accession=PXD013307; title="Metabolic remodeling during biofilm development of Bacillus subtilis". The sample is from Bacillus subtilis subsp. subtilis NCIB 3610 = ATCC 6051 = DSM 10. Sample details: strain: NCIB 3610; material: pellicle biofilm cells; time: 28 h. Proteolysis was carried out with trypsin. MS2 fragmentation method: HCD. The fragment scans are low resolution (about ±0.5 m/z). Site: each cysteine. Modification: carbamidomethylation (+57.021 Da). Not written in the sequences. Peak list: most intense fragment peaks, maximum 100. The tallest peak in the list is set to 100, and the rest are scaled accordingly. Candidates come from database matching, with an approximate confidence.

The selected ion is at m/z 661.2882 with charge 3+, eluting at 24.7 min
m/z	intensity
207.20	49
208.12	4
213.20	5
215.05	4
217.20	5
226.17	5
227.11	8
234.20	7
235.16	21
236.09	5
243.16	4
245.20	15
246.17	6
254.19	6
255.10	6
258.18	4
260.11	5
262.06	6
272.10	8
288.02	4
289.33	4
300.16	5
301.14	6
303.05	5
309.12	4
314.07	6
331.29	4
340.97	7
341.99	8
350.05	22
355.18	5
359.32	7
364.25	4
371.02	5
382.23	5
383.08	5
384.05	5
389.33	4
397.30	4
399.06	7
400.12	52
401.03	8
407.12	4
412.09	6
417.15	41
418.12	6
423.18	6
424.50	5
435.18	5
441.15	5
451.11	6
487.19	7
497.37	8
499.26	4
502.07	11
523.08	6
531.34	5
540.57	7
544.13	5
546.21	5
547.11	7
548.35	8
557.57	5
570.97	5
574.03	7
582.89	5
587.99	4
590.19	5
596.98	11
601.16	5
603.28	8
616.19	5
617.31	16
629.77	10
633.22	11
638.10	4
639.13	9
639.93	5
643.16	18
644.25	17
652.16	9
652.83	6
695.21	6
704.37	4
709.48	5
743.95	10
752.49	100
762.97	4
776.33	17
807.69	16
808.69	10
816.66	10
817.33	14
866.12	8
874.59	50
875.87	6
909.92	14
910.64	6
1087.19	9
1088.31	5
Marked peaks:
- y3+, 417.15
- y6+, 776.33
- y10++, 639.13
- y12++, 752.49
- y12+++, 502.07
- y13++, 817.33
- y14++, 874.59
- y15++, 909.92
- b2+, 235.16
- b3+, 350.05
- b11++, 652.16
- y3-NH3+, 400.12
- b11-H2O++, 643.16
- a2+, 207.20
- y3-NH3+ 13C, 401.03
- y3+ 13C, 418.12
Peptide: YADEPENACRPFDQNR
ID confidence: 99%
Mods: only the fixed ones
Calculated mass: 1980.8384 Da
Bond coverage: 8 of 15
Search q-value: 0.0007
Protein match: Polyketide biosynthesis malonyl-ACP decarboxylase PksF (pksF, P40804)
Protein positions: 214-229
Order not fixed by the main ion series: P5-E6, N7-R10, F12-D13, Q14-R16